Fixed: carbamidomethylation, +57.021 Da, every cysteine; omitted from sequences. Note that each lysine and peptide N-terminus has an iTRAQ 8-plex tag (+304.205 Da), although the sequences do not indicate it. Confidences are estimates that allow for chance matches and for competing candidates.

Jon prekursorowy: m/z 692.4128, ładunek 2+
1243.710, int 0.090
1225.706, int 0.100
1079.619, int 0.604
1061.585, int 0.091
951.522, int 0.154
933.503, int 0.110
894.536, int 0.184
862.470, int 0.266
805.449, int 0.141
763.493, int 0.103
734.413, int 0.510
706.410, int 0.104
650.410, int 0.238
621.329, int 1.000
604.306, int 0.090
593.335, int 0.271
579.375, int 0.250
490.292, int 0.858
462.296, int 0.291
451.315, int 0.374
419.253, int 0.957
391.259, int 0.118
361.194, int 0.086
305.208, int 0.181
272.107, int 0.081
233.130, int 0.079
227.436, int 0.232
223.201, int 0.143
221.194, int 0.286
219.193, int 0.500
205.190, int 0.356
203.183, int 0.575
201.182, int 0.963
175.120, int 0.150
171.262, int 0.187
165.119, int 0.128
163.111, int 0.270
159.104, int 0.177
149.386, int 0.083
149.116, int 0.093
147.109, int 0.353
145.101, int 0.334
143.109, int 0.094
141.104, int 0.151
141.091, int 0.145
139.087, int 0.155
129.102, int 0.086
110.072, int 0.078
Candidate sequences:
#1 NAMLAGAK - 0.99
Elemental formula: C46[13C]14H106N16[15N]2O16S; Monoisotopic mass: 1382.8165 Da; Share of listed intensity explained: 46%; Backbone bonds with an ion: 7 of 7; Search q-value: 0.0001; Precursor neutral mass: 1382.811 Da; Residues whose order the peaks leave open: none
Peak assignments: 305.208: cleaved tag, 391.259: a1, 419.253: b1, 451.315: y1, 462.296: a2, 490.292: b2, 579.375: y3, 593.335: a3, 604.306: b3-NH3, 621.329: b3, 650.410: y4, 734.413: b4, 763.493: y5, 805.449: b5, 862.470: b6, 894.536: y6, 933.503: b7

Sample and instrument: The sample material stems from Capra hircus. Sample conditions: strain: Anhui white goat; material: ovary; itraq mix: prepubertal and pubertal ovaries. enzyme=trypsin. These spectra were measured on Q Exactive HF.